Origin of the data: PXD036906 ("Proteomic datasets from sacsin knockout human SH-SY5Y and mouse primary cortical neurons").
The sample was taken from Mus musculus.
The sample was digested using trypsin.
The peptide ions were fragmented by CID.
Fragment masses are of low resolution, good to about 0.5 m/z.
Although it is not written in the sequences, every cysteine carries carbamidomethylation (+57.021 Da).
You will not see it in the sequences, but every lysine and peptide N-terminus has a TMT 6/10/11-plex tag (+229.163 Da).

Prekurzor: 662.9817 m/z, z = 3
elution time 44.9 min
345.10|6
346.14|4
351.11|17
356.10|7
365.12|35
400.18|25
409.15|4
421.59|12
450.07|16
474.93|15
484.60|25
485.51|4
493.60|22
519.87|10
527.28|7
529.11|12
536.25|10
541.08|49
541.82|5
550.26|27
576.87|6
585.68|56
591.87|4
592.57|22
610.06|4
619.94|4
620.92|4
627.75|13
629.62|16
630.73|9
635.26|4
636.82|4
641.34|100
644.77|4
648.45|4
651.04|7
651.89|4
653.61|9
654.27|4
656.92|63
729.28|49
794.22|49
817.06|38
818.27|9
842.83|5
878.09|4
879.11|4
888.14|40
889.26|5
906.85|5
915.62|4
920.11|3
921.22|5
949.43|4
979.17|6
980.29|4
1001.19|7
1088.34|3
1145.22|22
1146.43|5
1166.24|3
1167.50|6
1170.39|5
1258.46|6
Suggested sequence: DCSHIGSLACQEPAGR (confident)
PTMs: only the fixed ones | Calculated monoisotopic mass: 1985.9250 Da | Precursor mass error: -0.9 ppm | Bond coverage: 11 of 15 | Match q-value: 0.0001 | Protein match: Microtubule cross-linking factor 2 (Mtcl2, E1U8D0) | Taxon: Mus musculus | Precursor neutral mass: 1985.923 Da
Annotation: [(400.18, "y4"), (529.11, "y5"), (817.06, "y7"), (409.15, "y7^2"), (888.14, "y8"), (1001.19, "y9"), (1088.34, "y10"), (1145.22, "y11"), (1258.46, "y12"), (629.62, "y12^2"), (345.10, "b1"), (729.28, "b4"), (365.12, "b4^2"), (421.59, "b5^2"), (450.07, "b6^2"), (493.60, "b7^2"), (550.26, "b8^2"), (1170.39, "b9"), (585.68, "b9^2"), (794.22, "b12^2"), (842.83, "b13^2"), (906.85, "b15^2"), (541.08, "b8-H2O^2"), (536.25, "y10-NH3^2 or y10-H2O^2"), (889.26, "y8 iso1")]